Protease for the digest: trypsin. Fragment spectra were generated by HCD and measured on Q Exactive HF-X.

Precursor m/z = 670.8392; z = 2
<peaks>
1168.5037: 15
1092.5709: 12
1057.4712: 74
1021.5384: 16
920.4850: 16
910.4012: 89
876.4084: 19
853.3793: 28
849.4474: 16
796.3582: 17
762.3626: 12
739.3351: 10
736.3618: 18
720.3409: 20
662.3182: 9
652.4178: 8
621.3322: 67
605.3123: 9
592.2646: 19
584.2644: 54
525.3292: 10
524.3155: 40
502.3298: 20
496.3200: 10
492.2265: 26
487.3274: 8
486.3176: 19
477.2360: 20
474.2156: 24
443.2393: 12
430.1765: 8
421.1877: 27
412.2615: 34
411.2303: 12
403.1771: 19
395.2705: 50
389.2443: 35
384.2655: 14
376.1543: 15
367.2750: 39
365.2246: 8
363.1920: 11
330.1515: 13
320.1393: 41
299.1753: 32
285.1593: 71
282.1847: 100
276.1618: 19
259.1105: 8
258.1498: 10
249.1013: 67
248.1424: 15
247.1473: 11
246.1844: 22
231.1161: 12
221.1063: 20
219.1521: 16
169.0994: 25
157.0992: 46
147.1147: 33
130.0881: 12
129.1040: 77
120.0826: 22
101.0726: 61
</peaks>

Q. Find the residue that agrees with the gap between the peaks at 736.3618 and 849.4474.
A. The step is 113.0856; leucine or isoleucine (L/I) has residue mass 113.0841 and matches it.

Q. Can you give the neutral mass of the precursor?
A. 1339.664 Da, obtained as 2 × (m/z − 1.00728).

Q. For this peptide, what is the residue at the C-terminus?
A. Lysine, symbol K.

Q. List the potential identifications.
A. (pyro)-QHATAIDPYDVK
Confidence in the match: 0.99
Could also be: none found

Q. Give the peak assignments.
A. 147.1147: y1, 246.1844: y2, 621.3322: y5, 736.3618: y6, 849.4474: y7, 920.4850: y8, 1021.5384: y9, 1092.5709: y10, 249.1013: b2, 320.1393: b3, 421.1877: b4, 492.2265: b5, 605.3123: b6, 720.3409: b7, 129.1040: y1-H2O, 130.0881: y1-NH3, 403.1771: b4-H2O, 474.2156: b5-H2O, 221.1063: a2, 662.3182: precursor-NH3²⁺, 376.1543: int. DPY, 101.0726: Imm-Q
Likely interfering peptide: GVQFGGGFDNSEK (2+), giving 157.0992: b2, 285.1593: b3, 363.1920: y3, 477.2360: y4, 592.2646: y5, 739.3351: y6, 796.3582: y7, 853.3793: y8, 910.4012: y9, 1057.4712: y10